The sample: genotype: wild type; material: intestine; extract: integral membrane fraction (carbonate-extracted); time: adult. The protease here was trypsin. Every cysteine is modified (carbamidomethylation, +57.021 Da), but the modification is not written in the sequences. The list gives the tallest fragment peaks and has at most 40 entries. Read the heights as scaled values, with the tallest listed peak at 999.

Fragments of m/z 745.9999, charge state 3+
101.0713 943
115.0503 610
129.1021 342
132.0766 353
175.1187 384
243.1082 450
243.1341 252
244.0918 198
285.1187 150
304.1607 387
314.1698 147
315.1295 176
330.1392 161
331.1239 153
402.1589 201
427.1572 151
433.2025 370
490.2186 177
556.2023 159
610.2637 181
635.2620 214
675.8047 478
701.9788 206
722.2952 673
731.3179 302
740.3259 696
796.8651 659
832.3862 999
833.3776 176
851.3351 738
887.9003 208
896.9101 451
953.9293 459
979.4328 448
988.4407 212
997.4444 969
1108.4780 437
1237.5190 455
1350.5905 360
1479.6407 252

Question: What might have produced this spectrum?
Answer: GGQSNEALELEEKESSDEER - 0.99

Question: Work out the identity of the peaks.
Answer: 101.0713 is immonium Q, 115.0503 is b2, 175.1187 is y1, 243.1082 is b3, 243.1341 is internal LE, 244.0918 is internal NE, 304.1607 is y2, 314.1698 is internal EAL, 315.1295 is internal NEA, 330.1392 is b4, 331.1239 is internal SNE, 402.1589 is internal SNEA, 427.1572 is b5-NH3, 433.2025 is y3, 490.2186 is y8++, 556.2023 is b6-NH3, 635.2620 is y5, 675.8047 is y11++, 722.2952 is y6, 731.3179 is y12-H2O++, 740.3259 is y12++, 796.8651 is y13++, 832.3862 is y14++, 851.3351 is y7, 887.9003 is y15-H2O++, 896.9101 is y15++, 953.9293 is y16++, 979.4328 is y8, 988.4407 is y17-H2O++, 997.4444 is y17++, 1108.4780 is y9, 1237.5190 is y10, 1350.5905 is y11, 1479.6407 is y12

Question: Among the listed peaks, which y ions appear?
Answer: y1, y2, y3, y5, y6, y7, y8, y9, y10, y11, y12, y13, y14, y15, y16 and y17.

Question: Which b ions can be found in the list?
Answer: b2, b3 and b4.

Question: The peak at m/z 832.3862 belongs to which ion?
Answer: That's y14++ at m/z 832.3862, in other words the last 14 residues (ALELEEKESSDEER), charge 2+.